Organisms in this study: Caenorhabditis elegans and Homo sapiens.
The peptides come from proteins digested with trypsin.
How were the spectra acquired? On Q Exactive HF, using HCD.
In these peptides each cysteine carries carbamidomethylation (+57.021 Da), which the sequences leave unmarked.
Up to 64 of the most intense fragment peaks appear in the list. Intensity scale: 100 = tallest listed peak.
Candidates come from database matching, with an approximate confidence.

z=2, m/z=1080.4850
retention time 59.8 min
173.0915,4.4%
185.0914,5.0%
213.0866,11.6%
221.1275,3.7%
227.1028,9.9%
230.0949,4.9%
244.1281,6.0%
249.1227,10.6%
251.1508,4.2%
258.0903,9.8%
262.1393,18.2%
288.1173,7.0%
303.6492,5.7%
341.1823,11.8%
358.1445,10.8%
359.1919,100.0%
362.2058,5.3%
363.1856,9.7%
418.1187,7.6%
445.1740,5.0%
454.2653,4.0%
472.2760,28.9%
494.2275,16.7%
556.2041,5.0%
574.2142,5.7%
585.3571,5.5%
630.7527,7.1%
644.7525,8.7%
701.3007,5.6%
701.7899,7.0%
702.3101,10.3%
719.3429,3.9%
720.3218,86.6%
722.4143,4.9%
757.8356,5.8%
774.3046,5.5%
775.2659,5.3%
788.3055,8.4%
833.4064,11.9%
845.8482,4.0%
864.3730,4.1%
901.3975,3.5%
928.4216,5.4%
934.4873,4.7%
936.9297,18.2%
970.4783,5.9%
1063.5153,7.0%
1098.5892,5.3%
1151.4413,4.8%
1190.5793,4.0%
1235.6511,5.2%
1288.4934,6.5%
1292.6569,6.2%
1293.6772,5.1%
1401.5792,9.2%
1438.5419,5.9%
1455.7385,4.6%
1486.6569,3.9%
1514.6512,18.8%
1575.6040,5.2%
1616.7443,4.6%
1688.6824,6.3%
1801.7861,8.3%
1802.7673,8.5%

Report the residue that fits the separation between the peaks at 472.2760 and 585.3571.
With a residue mass of 113.0841, leucine or isoleucine (L/I) matches the gap of 113.0811.

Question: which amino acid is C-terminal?
It is lysine (K).

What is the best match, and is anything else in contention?
TADPCCYGHTQFHLLPDK [99%]

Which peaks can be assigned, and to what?
| m/z | ion |
|---|---|
| 173.0915 | b2 |
| 185.0914 | DP-CO internal |
| 213.0866 | DP internal |
| 230.0949 | PC-CO internal |
| 244.1281 | y2-H2O |
| 251.1508 | HL internal |
| 258.0903 | PC internal |
| 262.1393 | y2 |
| 288.1173 | b3 |
| 341.1823 | y3-H2O |
| 359.1919 | y3 |
| 418.1187 | PCC internal |
| 454.2653 | y4-H2O |
| 472.2760 | y4 |
| 585.3571 | y5 |
| 722.4143 | y6 |
| 775.2659 | PCCYGH internal |
| 788.3055 | b13 2+ |
| 901.3975 | b15 2+ |
| 928.4216 | y15-NH3 2+ |
| 936.9297 | y15 2+ |
| 1098.5892 | y9 |
| 1235.6511 | y10 |
| 1292.6569 | y11 |
| 1438.5419 | b12 |
| 1455.7385 | y12 |
| 1575.6040 | b13 |
| 1688.6824 | b14 |
| 1801.7861 | b15 |

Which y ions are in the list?
y2, y3, y4, y5, y6, y9, y10, y11, y12 and y15.

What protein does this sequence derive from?
Large ribosomal subunit protein mL65 (MRPS30, Q9NP92, Homo sapiens), residues 288 to 305.

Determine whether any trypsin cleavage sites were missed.
None were missed.